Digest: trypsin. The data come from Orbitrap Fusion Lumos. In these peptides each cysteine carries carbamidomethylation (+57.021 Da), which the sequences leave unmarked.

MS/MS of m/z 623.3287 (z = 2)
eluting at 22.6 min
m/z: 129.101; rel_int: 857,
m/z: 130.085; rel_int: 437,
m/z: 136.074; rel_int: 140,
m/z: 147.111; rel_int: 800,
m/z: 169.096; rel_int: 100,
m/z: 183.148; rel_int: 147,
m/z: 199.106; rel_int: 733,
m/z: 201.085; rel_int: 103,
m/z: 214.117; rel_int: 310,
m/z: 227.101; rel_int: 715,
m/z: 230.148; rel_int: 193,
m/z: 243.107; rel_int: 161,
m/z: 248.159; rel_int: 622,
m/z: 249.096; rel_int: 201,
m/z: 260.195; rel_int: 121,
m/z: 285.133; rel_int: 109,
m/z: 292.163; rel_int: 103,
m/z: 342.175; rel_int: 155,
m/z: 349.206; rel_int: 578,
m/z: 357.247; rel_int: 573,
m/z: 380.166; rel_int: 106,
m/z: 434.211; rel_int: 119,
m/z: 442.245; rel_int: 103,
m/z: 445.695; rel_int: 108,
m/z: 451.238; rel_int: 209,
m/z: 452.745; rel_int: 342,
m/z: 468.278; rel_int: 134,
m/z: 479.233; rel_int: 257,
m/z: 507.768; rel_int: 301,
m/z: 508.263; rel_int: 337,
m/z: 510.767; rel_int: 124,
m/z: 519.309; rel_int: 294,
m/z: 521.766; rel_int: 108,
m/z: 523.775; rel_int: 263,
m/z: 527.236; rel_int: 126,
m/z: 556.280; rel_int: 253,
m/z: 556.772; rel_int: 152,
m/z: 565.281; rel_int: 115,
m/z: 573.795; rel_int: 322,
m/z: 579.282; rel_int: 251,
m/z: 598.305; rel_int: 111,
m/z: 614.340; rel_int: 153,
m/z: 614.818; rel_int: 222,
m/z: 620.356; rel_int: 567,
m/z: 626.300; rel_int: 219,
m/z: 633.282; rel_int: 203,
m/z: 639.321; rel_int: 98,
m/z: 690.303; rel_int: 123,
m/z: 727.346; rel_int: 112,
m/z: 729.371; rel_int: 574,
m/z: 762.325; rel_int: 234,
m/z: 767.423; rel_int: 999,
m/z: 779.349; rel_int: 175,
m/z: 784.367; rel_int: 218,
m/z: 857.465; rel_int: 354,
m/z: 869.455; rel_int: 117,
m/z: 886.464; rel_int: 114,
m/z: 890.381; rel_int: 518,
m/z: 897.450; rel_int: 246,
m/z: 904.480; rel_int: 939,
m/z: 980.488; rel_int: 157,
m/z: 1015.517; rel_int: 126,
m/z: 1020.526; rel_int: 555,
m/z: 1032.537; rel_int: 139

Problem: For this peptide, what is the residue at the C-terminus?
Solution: Lysine [K].

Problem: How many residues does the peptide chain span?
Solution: It contains 11 residues.

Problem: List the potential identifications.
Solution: VNQHFTGITTK
Estimated probability: 99%

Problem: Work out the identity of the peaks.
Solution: 129.101 = y1-H2O | 130.085 = y1-NH3 | 147.111 = y1 | 214.117 = b2 | 230.148 = y2-H2O | 243.107 = NQ internal | 248.159 = y2 | 285.133 = HF internal | 342.175 = b3 | 349.206 = y3 | 380.166 = NQH internal | 451.238 = a4 | 452.745 = y8²⁺ | 479.233 = b4 | 507.768 = y9-H2O²⁺ | 508.263 = y9-NH3²⁺ | 519.309 = y5 | 565.281 = y10-NH3²⁺ | 573.795 = y10²⁺ | 598.305 = a5 | 614.818 = parent-NH3²⁺ | 620.356 = y6 | 626.300 = b5 | 727.346 = b6 | 767.423 = y7 | 784.367 = b7 | 869.455 = a8 | 886.464 = y8-H2O | 897.450 = b8 | 904.480 = y8 | 980.488 = b9-H2O | 1015.517 = y9-NH3 | 1032.537 = y9

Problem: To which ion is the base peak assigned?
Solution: It is y7 at m/z 767.423: the last 7 residues (FTGITTK), charge 1+.

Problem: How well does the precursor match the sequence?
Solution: Using the theoretical m/z of 623.3329, one obtains an error of -6.8 ppm.

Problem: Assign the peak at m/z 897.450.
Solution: The identity of the m/z 897.450 peak is b8: the first 8 residues (VNQHFTGI), charge 1+.

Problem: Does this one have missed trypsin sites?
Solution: Missed sites: 0.